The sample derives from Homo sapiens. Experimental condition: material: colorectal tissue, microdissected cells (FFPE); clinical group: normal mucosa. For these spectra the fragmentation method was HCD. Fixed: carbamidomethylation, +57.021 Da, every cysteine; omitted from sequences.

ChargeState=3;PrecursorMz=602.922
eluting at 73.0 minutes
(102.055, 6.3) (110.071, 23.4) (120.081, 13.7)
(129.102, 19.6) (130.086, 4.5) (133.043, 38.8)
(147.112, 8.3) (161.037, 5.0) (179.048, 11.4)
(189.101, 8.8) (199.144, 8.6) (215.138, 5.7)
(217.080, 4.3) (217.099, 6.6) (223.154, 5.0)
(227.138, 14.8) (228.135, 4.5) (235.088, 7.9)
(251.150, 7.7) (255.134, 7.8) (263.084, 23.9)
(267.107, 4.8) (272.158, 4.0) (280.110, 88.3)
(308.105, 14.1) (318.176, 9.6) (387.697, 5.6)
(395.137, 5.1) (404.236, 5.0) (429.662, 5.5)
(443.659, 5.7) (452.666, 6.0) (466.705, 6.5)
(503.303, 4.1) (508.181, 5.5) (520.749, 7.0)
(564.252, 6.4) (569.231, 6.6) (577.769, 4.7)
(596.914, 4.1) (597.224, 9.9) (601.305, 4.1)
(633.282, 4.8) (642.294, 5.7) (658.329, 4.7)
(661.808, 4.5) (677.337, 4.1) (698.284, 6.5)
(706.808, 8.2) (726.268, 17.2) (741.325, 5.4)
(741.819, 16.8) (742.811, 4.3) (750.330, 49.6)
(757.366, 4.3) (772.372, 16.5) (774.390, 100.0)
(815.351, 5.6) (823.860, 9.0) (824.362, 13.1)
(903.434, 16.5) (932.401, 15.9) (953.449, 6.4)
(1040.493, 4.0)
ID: CFSEENHEPLRTQC
Match confidence: 99%
Molecular formula: C73H111N23O27S2
Calculated mass: 1805.7461 Da
Intensity explained: 66%
Bonds covered: 11 of 13
Protein match: Vacuolar protein sorting-associated protein 35 (VPS35, Q96QK1)
Location: 640-653
Organism: Homo sapiens
Precursor neutral mass: 1805.744 Da
Order not shown by the fragments: R11-Q13
Peak assignments: y1 (179.048) | y4 (564.252) | y5 (677.337) | y6 (774.390) | y6^2+ (387.697) | y7 (903.434) | y8 (1040.493) | y8^2+ (520.749) | y9^2+ (577.769) | y10^2+ (642.294) | y11^2+ (706.808) | y12^2+ (750.330) | y13^2+ (823.860) | b2 (308.105) | b3 (395.137) | b7^2+ (452.666) | y1-H2O (161.037) | y6-NH3 (757.366) | y10-H2O^2+ (633.282) | y12-H2O^2+ (741.325) | y13-NH3^2+ (815.351) | b7-H2O^2+ (443.659) | b8-H2O^2+ (508.181) | b12-H2O^2+ (741.819) | a1 (133.043) | a2 (280.110) | precursor-H2O^3+ (596.914) | int(SE) (217.080) | int(HE) (267.107) | E immonium (102.055) | H immonium (110.071) | F immonium (120.081) | y13^2+ M+1 (824.362)